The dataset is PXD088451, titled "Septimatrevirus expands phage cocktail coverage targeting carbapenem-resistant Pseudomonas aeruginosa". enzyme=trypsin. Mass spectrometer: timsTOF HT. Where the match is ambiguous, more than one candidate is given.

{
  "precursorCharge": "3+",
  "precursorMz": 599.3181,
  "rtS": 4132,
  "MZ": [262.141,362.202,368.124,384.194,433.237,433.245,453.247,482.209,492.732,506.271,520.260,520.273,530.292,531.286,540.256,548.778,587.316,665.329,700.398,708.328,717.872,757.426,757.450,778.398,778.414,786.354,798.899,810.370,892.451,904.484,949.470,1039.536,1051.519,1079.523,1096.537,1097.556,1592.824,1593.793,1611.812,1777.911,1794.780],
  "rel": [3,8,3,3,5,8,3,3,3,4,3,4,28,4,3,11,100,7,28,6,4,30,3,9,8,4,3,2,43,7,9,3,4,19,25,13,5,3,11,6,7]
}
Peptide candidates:
1. AILDHDINFGIGPAGTGK (prob. 99%)
Modifications: none
Matched intensity: 77%
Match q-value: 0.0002
Neutral mass: 1794.932 Da
Residues whose order the peaks leave open: A1-I2, L3-D6, G15-T16, G17-K18
Fragment ions:
y4	362.202
y5	433.237
b9 2+	520.260
y6	530.292
b10-NH3 2+	540.256
b10 2+	548.778
y7	587.316
b6	665.329
y8	700.398
b14 2+	717.872
y9	757.426
b7	778.414
b8	892.451
y10	904.484
b9	1039.536
b10-NH3	1079.523
b10	1096.537
b16	1592.824
y16-H2O	1593.793
y16	1611.812